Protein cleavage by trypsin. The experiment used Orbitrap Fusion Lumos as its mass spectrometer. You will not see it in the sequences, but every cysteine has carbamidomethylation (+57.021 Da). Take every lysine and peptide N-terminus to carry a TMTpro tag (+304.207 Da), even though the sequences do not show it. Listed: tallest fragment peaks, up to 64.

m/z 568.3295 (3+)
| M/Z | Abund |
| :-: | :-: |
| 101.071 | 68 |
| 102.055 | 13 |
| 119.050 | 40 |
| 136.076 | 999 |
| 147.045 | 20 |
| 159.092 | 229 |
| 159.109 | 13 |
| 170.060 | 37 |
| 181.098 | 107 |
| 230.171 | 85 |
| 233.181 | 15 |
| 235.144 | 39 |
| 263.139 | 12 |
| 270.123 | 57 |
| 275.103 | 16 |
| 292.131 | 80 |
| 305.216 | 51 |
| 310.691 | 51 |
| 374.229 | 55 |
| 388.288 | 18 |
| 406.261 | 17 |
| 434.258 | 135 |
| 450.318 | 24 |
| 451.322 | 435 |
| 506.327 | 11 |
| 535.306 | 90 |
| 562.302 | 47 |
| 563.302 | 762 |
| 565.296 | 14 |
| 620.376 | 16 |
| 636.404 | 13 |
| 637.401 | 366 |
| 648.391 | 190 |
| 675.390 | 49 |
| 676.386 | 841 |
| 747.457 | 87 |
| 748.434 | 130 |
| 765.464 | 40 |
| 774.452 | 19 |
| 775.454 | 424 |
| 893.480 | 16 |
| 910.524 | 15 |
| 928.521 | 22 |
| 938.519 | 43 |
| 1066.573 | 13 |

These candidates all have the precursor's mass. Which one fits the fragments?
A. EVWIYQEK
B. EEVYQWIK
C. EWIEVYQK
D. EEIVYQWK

Answer: D
Ion matches (b and y): 2 for A, 3 for B, 2 for C and 10 for D.

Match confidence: 99%
Annotated peaks:
136.076,Y immonium
676.386,b3
563.302,b2
451.322,y1
775.454,b4
637.401,y2
159.092,W immonium
648.391,a3
434.258,b1
748.434,y3-NH3
535.306,a2
747.457,a4
292.131,int(YQ)
101.071,Q immonium
305.216,whole tag
310.691,y2-NH3^2
938.519,b5
765.464,y3
235.144,int(VY-CO)
928.521,y4
406.261,a1
620.376,y2-NH3
910.524,a5
1066.573,b6
102.055,E immonium
263.139,int(VY)